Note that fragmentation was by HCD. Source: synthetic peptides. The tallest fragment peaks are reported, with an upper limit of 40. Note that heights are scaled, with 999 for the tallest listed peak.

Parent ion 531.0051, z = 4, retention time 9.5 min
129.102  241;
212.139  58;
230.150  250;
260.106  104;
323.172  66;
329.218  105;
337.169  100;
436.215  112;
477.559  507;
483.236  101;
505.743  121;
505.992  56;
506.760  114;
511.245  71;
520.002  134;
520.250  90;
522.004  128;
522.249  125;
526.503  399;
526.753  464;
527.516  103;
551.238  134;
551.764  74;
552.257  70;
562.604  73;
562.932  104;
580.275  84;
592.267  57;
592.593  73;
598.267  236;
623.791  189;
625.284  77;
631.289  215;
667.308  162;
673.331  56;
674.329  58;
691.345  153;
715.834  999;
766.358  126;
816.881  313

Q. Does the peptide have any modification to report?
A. Yes, it bears carbamidomethylation on C4.

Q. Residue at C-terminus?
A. The residue is arginine (R).

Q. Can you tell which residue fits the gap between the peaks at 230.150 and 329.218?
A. The match is valine (V): gap 99.068, residue mass 99.068.

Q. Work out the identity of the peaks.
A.
- y(4), 436.215
- y(5) +D, 551.238
- y(10)++, 483.236
- y(11)++ +H, 551.764
- y(12)++ +G, 580.275
- y(13)++ +S, 623.791
- y(14)++ +S, 667.308
- y(15)++ +P, 715.834
- y(15)+++, 477.559
- y(16)++ +T, 766.358
- y(16)+++, 511.245
- y(17)++ +T, 816.881
- y(18)+++ +C[Carbamidomethyl], 598.267
- y(19)+++ +V, 631.289
- y(20)++++ +K, 505.743
- b(2) +TK, 230.150
- b(3) +V, 329.218
- b(6) +C[Carbamidomethyl]TT, 691.345
- b(17)+++, 562.604
- b(2)-H2O, 212.139
- b(6)-H2O, 673.331
- b(6)-H2O++, 337.169
- prec-H2O++++, 526.503
- prec-NH3++++, 526.753
- internal-VC[Carbamidomethyl], 260.106
- y(20)++++ 13C, 505.992

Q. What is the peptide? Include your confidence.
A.
- TKVC[Carbamidomethyl]TTPSSGHAASGKDSSSR: confident